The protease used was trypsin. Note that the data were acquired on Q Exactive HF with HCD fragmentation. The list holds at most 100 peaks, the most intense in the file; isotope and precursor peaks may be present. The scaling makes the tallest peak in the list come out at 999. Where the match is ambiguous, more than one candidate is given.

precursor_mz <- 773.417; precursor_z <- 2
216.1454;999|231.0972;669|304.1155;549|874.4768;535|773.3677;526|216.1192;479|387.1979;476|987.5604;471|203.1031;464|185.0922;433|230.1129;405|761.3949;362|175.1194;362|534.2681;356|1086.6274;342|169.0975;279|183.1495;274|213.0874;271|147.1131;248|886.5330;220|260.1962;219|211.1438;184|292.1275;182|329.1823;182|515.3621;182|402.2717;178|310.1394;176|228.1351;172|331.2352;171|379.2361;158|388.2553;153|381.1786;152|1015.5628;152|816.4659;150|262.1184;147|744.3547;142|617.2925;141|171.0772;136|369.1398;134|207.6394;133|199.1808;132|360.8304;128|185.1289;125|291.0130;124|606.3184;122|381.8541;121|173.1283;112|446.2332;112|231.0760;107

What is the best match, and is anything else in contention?
TETQVLLNLFPDR (firm)

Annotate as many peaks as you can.
  175.12 y1 +R
  387.20 y3 +PD
  534.27 y4 +F
  761.39 y6 +NL
  874.48 y7 +L
  987.56 y8 +L
  1086.63 y9 +V
  231.10 b2 +TE
  213.09 b2-H2O
  203.10 a2
  329.18 TQV internal

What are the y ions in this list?
y1, y3, y4, y6, y7, y8 and y9.